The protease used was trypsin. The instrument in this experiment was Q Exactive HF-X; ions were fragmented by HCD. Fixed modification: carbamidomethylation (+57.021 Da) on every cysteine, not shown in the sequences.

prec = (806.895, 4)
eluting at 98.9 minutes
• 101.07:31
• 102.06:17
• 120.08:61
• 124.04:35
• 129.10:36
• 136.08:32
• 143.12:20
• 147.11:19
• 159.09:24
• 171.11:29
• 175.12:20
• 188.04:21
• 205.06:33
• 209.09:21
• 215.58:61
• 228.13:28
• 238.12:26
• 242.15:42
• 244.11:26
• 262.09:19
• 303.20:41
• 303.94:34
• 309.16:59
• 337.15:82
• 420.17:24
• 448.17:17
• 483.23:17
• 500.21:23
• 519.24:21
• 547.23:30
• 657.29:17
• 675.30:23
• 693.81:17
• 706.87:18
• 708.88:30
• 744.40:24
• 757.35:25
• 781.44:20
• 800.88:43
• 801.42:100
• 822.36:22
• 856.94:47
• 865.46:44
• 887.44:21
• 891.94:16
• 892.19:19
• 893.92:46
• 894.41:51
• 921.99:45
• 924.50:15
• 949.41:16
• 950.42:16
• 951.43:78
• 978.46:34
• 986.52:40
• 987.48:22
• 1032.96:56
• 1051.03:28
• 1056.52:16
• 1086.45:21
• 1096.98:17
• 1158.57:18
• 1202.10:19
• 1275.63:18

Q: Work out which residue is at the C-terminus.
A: K = lysine.

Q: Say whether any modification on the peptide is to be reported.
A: Yes. The peptide carries the following: oxidation on M2.

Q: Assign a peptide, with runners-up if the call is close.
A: {"GM(ox)GWVQFSSQEELQNALQQEHHIIDGVK": "99%"}

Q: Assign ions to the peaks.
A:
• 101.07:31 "imm. Q"
• 102.06:17 "imm. E"
• 120.08:61 "imm. F"
• 124.04:35 "n/a"
• 129.10:36 "y1-18"
• 136.08:32 "n/a"
• 143.12:20 "n/a"
• 147.11:19 "y1"
• 159.09:24 "imm. W"
• 171.11:29 "n/a"
• 175.12:20 "n/a"
• 188.04:21 "n/a"
• 205.06:33 "b2"
• 209.09:21 "n/a"
• 215.58:61 "n/a"
• 228.13:28 "n/a"
• 238.12:26 "n/a"
• 242.15:42 "n/a"
• 244.11:26 "n/a"
• 262.09:19 "b3"
• 303.20:41 "y3"
• 303.94:34 "n/a"
• 309.16:59 "n/a"
• 337.15:82 "n/a"
• 420.17:24 "a4"
• 448.17:17 "b4"
• 483.23:17 "n/a"
• 500.21:23 "n/a"
• 519.24:21 "a5"
• 547.23:30 "b5"
• 657.29:17 "n/a"
• 675.30:23 "b6"
• 693.81:17 "n/a"
• 706.87:18 "n/a"
• 708.88:30 "y12(2+)"
• 744.40:24 "y13(2+)"
• 757.35:25 "n/a"
• 781.44:20 "n/a"
• 800.88:43 "n/a"
• 801.42:100 "y14(2+)"
• 822.36:22 "b7"
• 856.94:47 "y15-17(2+)"
• 865.46:44 "y15(2+)"
• 887.44:21 "n/a"
• 891.94:16 "n/a"
• 892.19:19 "n/a"
• 893.92:46 "n/a"
• 894.41:51 "n/a"
• 921.99:45 "y16(2+)"
• 924.50:15 "n/a"
• 949.41:16 "n/a"
• 950.42:16 "n/a"
• 951.43:78 "n/a"
• 978.46:34 "n/a"
• 986.52:40 "y17(2+)"
• 987.48:22 "n/a"
• 1032.96:56 "n/a"
• 1051.03:28 "y18(2+)"
• 1056.52:16 "y27(3+)"
• 1086.45:21 "n/a"
• 1096.98:17 "n/a"
• 1158.57:18 "y20(2+)"
• 1202.10:19 "y21(2+)"
• 1275.63:18 "y22(2+)"

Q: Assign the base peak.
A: The peak at m/z 801.42 is assigned to y14(2+), which represents the last 14 residues (NALQQEHHIIDGVK), charge 2+.

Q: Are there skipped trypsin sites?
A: None were missed.